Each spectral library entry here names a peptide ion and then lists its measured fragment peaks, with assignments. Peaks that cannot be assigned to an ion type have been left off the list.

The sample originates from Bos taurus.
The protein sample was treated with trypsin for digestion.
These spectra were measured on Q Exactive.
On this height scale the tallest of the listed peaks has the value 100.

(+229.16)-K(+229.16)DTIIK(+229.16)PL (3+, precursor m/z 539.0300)
(230.170) 100 tag ion
(351.731) 48 b2^2
(229.154) 22 y2
(458.797) 17 b4^2
(402.256) 17 b3^2
(515.344) 11 b5^2
(294.218) 10 b1^2
(586.419) 8 y3
(913.631) 7 y6
(693.970) 6 b6^2
(916.577) 6 b4
(702.445) 5 b2
(1029.669) 4 b5
(699.495) 4 y4
Conf.: very strong, 98%

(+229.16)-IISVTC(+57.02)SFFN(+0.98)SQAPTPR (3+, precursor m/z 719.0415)
(120.081) 100 immonium F
(230.171) 54 tag ion
(871.428) 23 y8
(642.440) 19 b4
(543.374) 17 b3
(756.400) 16 y7
(1018.495) 16 y9
(133.043) 13 immonium C(cam)
(470.273) 12 y4
(175.119) 12 y1
(255.145) 12 y2-17
(343.255) 10 b1
(456.338) 8 b2
(972.541) 8 b7-18
(743.488) 8 b5
(541.311) 7 y5
(272.171) 7 y2
(101.072) 6 immonium Q
(990.554) 6 b7
(725.482) 6 b5-18
(525.360) 6 b3-18
(669.368) 5 y6
(315.260) 5 a1
(624.429) 4 b4-18
Conf.: very strong, 99%

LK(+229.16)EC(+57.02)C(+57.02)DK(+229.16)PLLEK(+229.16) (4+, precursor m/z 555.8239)
(230.170) 100 tag ion
(505.319) 28 y2
(618.403) 26 y3
(376.276) 25 y1
(471.350) 24 b2
(133.043) 20 immonium C(cam)
(828.538) 17 y5
(593.402) 14 y6^2
(600.392) 12 b3
(696.871) 11 b7^2
(102.055) 11 immonium E
(730.933) 8 y8^2
(487.309) 7 y2-18
(633.323) 6 C(+57.02)DK(+229.16) internal
(650.919) 5 y7^2
(1035.481) 4 b6
(810.948) 3 y9^2
(703.068) 3 y11^3
(414.774) 3 y5^2
(572.398) 3 a3
(464.917) 2 b7^3
Conf.: very strong, 99%